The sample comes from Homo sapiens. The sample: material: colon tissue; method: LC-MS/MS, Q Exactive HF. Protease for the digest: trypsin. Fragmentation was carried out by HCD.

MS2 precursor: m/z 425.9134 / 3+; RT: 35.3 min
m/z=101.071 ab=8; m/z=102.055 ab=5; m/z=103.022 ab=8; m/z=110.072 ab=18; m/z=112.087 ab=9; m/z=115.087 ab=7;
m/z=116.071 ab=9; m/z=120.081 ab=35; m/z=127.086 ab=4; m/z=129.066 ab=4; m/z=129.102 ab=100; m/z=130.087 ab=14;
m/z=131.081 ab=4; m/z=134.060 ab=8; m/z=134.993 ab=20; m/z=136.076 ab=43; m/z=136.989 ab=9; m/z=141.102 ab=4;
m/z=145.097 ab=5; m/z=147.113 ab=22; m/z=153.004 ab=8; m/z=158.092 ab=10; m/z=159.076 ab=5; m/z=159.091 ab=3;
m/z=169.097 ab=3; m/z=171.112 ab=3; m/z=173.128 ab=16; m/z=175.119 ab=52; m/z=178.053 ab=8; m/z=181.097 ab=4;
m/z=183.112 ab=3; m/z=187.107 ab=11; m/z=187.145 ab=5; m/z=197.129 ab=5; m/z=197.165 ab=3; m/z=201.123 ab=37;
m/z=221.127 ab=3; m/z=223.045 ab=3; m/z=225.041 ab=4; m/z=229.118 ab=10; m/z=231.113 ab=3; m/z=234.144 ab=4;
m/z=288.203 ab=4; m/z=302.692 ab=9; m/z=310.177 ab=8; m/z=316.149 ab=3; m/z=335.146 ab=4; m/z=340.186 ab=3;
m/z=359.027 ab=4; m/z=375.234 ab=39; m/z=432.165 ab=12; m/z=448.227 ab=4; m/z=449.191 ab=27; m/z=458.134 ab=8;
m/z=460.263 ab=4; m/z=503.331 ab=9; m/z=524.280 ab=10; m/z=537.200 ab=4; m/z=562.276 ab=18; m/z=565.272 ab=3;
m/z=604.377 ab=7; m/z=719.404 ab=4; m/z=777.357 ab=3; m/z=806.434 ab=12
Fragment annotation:
y1	175.119
y3	375.234
y7	806.434
y1-NH3	158.092
y4	503.331
y5^2+	302.692
R-NH3 immonium	112.087
y5	604.377
y2	288.203
y6	719.404
y8^2+	460.263
int. DLS	316.149
b3-NH3	340.186
What it could be: {"KLDLSDTKSIR": "99%"}
Mods: none
Calculated monoisotopic mass: 1274.7194 Da
Matched intensity: 23%
Cleavages seen: 8 of 10
Precursor neutral mass: 1274.718 Da
Residues whose order the peaks leave open: K1-D3